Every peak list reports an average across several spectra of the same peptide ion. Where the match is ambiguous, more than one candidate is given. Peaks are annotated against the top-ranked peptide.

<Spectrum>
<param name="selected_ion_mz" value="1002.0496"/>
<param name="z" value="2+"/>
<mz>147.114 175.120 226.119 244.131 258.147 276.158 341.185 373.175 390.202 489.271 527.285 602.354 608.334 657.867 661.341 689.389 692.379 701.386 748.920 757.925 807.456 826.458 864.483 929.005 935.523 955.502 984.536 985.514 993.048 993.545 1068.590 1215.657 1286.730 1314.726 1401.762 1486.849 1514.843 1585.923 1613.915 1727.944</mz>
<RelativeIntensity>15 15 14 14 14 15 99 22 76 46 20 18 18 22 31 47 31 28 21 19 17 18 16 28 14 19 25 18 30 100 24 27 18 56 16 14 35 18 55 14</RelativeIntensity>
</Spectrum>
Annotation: 147.114 is y1 +K | 276.158 is y2 +E | 390.202 is y3 +N | 489.271 is y4 +V | 602.354 is y5 +L | 689.389 is y6 +S | 935.523 is y8 +FV | 826.458 is b7 | 955.502 is b8 +E | 1068.590 is b9 +L | 1215.657 is b10 +F | 608.334 is b10(2+) | 1314.726 is b11 +V | 657.867 is b11(2+) | 1401.762 is b12 +S | 701.386 is b12(2+) | 1514.843 is b13 +L | 757.925 is b13(2+) | 1613.915 is b14 +V | 807.456 is b14(2+) | 1727.944 is b15 +N | 864.483 is b15(2+) | 929.005 is b16(2+) +E | 258.147 is y2-18 | 373.175 is y3-17 | 226.119 is b2-17 | 692.379 is b12-18(2+) | 748.920 is b13-18(2+) | 1286.730 is a11 | 1486.849 is a13 | 1585.923 is a14 | 993.048 is p-18(2+) | 993.545 is p-17(2+)
Peptide call: NKANRLEELFVSLVNEK
ID confidence: firm
Mods: none; Theoretical neutral mass: 2002.0847 Da; Bonds covered: 10 of 16; Source protein: Uncharacterized ABC transporter ATP-binding protein YadG (yadG, P36879); Location: 287-303; Protein's organism: Escherichia coli; Order not shown by the fragments: N1-E7

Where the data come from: This one is from Escherichia coli. Fragmentation technique: HCD.